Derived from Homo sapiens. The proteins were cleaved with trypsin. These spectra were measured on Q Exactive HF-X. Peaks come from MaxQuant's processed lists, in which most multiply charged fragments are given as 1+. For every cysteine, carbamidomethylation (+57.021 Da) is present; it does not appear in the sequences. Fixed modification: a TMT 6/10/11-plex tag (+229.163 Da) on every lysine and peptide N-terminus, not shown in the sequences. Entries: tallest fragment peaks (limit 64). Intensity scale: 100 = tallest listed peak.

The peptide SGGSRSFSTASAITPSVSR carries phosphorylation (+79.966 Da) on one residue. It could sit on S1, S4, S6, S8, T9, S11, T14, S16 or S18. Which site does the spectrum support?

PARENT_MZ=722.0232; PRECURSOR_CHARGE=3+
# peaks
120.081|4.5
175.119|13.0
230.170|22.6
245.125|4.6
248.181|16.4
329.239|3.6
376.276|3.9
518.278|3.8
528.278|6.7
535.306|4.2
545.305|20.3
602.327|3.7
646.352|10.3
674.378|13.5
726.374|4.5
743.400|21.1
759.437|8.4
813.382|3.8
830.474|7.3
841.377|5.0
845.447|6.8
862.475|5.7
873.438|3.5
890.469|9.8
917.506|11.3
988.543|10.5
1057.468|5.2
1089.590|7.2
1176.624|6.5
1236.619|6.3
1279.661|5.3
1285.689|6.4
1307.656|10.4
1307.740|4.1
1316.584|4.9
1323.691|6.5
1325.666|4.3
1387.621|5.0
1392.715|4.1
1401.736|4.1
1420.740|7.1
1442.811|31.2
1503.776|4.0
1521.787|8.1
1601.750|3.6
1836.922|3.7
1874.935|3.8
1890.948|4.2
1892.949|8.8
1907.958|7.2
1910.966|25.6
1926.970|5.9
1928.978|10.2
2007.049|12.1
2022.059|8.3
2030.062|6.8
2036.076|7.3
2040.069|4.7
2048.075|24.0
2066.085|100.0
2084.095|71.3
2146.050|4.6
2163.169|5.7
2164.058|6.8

S6 accounts for b(4) at 518.278 and b(5) at 674.378, which S4 cannot do. The ion evidence from b(6) at 841.377, y(12) at 1176.624 and y(13) at 1323.691 matches a modified S6 and not a modification on S8. The ions y(11) at 1089.590, y(12) at 1176.624 and y(13) at 1323.691 fit S6 and not T9. S6 bears the modification, and the peptide is SGGSRS[Phospho]FSTASAITPSVSR.

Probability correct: 0.99
Peak annotations:
- 175.119: y(1)
- 545.305: y(5)
- 646.352: y(6)
- 759.437: y(7)
- 830.474: y(8)
- 917.506: y(9)
- 988.543: y(10)
- 1089.590: y(11)
- 1176.624: y(12)
- 1323.691: y(13)
- 518.278: b(4)
- 674.378: b(5)
- 841.377: b(6)
- 245.125: y(2)-NH3
- 528.278: y(5)-NH3
- 1392.715: y(14)-H3PO4
- 743.400: b(6)-H3PO4
- 890.469: b(7)-H3PO4
- 1057.468: b(8)-H2O
- 1236.619: b(11)-H3PO4
- 1316.584: b(11)-H2O
- 1307.656: b(12)-H3PO4
- 1387.621: b(12)-H2O
- 1420.740: b(13)-H3PO4
- 1521.787: b(14)-H3PO4
- 1601.750: b(14)-H2O
- 813.382: a(6)
- 2164.058: precursor
- 120.081: immonium F
- 230.170: intact tag